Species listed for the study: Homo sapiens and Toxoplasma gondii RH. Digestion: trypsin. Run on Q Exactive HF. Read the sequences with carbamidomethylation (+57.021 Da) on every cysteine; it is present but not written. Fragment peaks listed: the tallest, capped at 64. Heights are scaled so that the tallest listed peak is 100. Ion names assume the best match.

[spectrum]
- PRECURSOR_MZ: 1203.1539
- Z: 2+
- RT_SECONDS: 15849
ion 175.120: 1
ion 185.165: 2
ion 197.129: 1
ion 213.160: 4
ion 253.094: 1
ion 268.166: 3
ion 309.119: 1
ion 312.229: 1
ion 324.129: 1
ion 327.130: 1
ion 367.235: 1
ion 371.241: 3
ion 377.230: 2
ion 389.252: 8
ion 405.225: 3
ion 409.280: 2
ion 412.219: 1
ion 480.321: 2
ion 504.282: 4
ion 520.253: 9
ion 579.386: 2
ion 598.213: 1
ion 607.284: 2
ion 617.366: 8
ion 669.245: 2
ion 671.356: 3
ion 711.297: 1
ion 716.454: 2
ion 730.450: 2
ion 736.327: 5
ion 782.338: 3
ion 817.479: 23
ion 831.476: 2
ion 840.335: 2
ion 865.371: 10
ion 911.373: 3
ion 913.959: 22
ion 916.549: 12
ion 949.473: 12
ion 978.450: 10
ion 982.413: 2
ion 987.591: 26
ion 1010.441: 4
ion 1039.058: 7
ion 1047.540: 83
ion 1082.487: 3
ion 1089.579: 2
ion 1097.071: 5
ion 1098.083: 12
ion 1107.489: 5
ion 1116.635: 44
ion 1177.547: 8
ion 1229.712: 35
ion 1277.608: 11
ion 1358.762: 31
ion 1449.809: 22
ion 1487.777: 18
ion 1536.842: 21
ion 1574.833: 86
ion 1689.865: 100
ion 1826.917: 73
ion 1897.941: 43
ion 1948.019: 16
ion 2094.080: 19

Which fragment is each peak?
- 175.120: y1
- 389.252: y3
- 504.282: y4
- 617.366: y5
- 730.450: y6
- 817.479: y7
- 916.549: y8
- 987.591: y9
- 1116.635: y10
- 1229.712: y11
- 1358.762: y12
- 1487.777: y13
- 1574.833: y14
- 1689.865: y15
- 1826.917: y16
- 913.959: y16++
- 1897.941: y17
- 949.473: y17++
- 2094.080: y19
- 1097.071: y20++
- 213.160: b2
- 312.229: b3
- 409.280: b4
- 579.386: b6
- 716.454: b7
- 831.476: b8
- 1047.540: b10
- 371.241: y3-H2O
- 671.356: y12-NH3++
- 185.165: a2
- 197.129: internal VP
- 253.094: internal HD
- 268.166: internal PVA
- 324.129: internal AHD
- 367.235: internal VPVA
- 405.225: internal PVAH
- 520.253: internal PVAHD
- 607.284: internal PVAHDS

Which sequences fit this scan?
1) VLVPVAHDSEEIEAVSIIDTLR 0.99

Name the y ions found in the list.
y1, y3, y4, y5, y6, y7, y8, y9, y10, y11, y12, y13, y14, y15, y16, y17, y19 and y20.